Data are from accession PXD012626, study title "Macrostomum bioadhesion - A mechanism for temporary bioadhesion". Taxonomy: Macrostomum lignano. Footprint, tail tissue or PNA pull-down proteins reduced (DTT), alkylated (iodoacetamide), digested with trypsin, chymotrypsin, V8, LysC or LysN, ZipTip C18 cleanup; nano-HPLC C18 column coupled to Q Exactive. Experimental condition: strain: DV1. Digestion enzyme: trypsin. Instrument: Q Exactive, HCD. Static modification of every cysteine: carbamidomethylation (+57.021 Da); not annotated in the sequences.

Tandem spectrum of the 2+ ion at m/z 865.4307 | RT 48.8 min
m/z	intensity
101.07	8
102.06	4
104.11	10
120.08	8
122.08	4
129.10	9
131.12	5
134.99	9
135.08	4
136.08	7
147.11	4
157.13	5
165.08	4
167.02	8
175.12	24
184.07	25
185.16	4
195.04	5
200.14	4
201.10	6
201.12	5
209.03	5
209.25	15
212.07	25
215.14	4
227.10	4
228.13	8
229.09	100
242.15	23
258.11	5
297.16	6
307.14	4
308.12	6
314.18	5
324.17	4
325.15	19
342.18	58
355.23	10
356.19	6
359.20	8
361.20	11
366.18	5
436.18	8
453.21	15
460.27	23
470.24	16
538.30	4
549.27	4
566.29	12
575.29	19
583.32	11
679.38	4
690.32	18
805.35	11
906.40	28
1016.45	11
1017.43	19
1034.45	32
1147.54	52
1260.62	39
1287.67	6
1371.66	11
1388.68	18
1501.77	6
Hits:
1. NNLQLLQTDDDVWR, secure
Modified residues: none | Calculated monoisotopic mass: 1728.8431 Da | Precursor mass error: +2.2 ppm | Backbone bonds with an ion: 12 of 13 | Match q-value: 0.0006
Peak identities: 101.07 imm(Q) | 175.12 y1 | 200.14 NL-CO internal | 201.10 a2 | 212.07 b2-NH3 | 228.13 NL internal | 229.09 b2 | 242.15 LQ internal | 314.18 a3 | 324.17 b3-H2O | 325.15 b3-NH3 | 342.18 b3 | 355.23 LQL internal | 356.19 NLQ internal | 361.20 y2 | 453.21 b4-NH3 | 460.27 y3 | 470.24 b4 | 566.29 b5-NH3 | 575.29 y4 | 583.32 b5 | 679.38 b6-NH3 | 690.32 y5 | 805.35 y6 | 906.40 y7 | 1016.45 y8-H2O | 1017.43 y8-NH3 | 1034.45 y8 | 1147.54 y9 | 1260.62 y10 | 1371.66 y11-NH3 | 1388.68 y11 | 1501.77 y12